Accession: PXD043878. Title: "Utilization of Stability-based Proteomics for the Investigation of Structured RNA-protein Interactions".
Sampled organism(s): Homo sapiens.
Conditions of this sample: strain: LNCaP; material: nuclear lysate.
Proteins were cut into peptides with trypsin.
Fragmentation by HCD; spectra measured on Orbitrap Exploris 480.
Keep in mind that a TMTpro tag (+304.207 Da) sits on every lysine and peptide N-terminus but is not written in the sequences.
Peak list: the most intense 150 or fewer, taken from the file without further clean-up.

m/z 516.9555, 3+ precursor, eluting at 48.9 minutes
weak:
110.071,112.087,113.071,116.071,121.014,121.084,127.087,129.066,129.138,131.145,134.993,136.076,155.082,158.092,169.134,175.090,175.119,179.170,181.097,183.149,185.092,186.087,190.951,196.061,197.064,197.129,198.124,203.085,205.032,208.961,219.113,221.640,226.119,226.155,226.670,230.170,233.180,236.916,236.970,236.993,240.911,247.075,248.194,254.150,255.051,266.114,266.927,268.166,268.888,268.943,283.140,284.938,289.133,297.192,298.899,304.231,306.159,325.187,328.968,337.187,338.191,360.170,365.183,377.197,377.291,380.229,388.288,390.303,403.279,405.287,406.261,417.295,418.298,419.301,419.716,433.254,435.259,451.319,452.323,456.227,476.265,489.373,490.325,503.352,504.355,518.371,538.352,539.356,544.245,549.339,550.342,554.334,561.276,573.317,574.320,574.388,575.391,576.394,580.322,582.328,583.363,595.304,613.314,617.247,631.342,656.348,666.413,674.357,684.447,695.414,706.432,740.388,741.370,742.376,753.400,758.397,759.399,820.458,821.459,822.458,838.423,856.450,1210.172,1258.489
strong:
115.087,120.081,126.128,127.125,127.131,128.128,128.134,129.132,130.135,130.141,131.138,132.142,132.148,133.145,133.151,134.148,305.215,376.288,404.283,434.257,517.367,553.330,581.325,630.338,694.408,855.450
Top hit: EFLPQGPVAMR
Reliability: secure
Competing matches: -
Modifications: only the fixed ones
Formula: C64[13C]7H114N16[15N]2O18S
Monoisotopic mass: 1547.8455 Da
Matched intensity: 67%
Bond coverage: 10 of 10
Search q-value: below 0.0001
From protein: Methylglutaconyl-CoA hydratase, mitochondrial (AUH, Q13825)
Protein's organism: Homo sapiens
Observed mass: 1547.845 Da
Order not shown by the fragments: none
Identified fragments: 434.26 is b1, 581.33 is b2, 630.34 is y6, 130.14 is reporter, 127.13 is reporter, 128.13 is reporter, 133.15 is reporter, 129.13 is reporter, 126.13 is reporter, 128.13 is reporter, 133.15 is reporter, 134.15 is reporter, 132.14 is reporter, 130.14 is reporter, 132.15 is reporter, 694.41 is b3, 120.08 is immonium F, 127.13 is reporter, 553.33 is a2, 131.14 is reporter, 855.45 is y8, 305.22 is cleaved tag, 175.12 is y1, 129.14 is reporter, 131.15 is reporter, 573.32 is y5, 758.40 is y7, 226.12 is PQ internal, 582.33 is b2+i, 741.37 is y7-NH3, 631.34 is y6+i, 406.26 is a1, 377.20 is y3, 198.12 is PQ-CO internal, 169.13 is PV-CO internal, 856.45 is y8+i, 476.27 is y4, 283.14 is PQG internal, 666.41 is a3, 158.09 is y1-NH3, 127.09 is GP-CO internal, 155.08 is GP internal, 435.26 is b1+i, 360.17 is y3-NH3, 254.15 is GPV internal, 613.31 is y6-NH3, 289.13 is y2-NH3, 695.41 is b3+i, 742.38 is y7-NH3+i, 268.17 is PVA internal, 203.09 is AM internal, 554.33 is a2+i, 325.19 is GPVA internal, 197.13 is PV internal, 574.32 is y5+i, 759.40 is y7+i, 306.16 is y2, 121.08 is immonium F+i, 112.09 is immonium R-NH3, 175.09 is AM-CO internal, 419.72 is y8-NH3(2+), 186.09 is QG internal, 838.42 is y8-NH3